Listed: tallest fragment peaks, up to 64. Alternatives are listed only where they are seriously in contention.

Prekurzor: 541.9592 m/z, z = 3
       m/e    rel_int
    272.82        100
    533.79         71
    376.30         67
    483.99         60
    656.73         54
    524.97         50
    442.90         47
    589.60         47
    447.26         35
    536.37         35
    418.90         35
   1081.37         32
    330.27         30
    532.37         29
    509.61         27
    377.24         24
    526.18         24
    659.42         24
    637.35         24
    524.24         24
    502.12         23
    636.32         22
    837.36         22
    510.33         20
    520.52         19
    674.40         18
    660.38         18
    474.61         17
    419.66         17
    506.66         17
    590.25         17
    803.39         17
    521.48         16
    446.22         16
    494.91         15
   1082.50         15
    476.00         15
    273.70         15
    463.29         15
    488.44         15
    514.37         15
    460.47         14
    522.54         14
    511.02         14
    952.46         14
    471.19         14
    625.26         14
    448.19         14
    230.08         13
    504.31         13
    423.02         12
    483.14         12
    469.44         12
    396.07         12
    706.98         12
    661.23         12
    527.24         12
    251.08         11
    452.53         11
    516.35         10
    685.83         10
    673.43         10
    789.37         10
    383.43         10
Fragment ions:
* 376.30 = y1
* 447.26 = y2
* 272.82 = y3^2
* 659.42 = y4
* 330.27 = y4^2
* 494.91 = y7^2
* 673.43 = y8^2
* 636.32 = b3
* 418.90 = b5^2
* 483.14 = b6^2
* 589.60 = b8^2
* 251.08 = a2
* 536.37 = precursor-H2O^3
* 377.24 = y1 13C
* 448.19 = y2 13C
First choice: DYK(tmt)AEEDPAK(tmt)
Est. probability: 0.99
Mods: a TMT 6/10/11-plex tag on K3 and a TMT 6/10/11-plex tag on K10 | Chemical formula: C66[13C]8H116N14[15N]2O24 | Explained intensity: 32% | Bond coverage: 7 of 9 | Protein match: Phosphatidylinositol transfer protein alpha isoform (PITPNA, Q00169) | Location: 153-162

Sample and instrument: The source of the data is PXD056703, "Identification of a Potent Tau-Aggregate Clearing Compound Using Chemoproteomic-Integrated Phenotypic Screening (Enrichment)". The sample comes from Homo sapiens. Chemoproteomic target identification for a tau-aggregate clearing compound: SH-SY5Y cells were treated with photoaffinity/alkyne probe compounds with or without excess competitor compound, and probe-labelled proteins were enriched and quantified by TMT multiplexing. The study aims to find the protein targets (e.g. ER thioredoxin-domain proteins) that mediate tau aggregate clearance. Sample details: strain: SH-SY5Y; material: cell lysate; extract: streptavidin enrichment of probe-labelled proteins. Peptides were generated by digestion with trypsin. Acquisition: CID on Orbitrap Fusion Lumos. Low-resolution MS/MS; allow 0.5 m/z on fragment masses.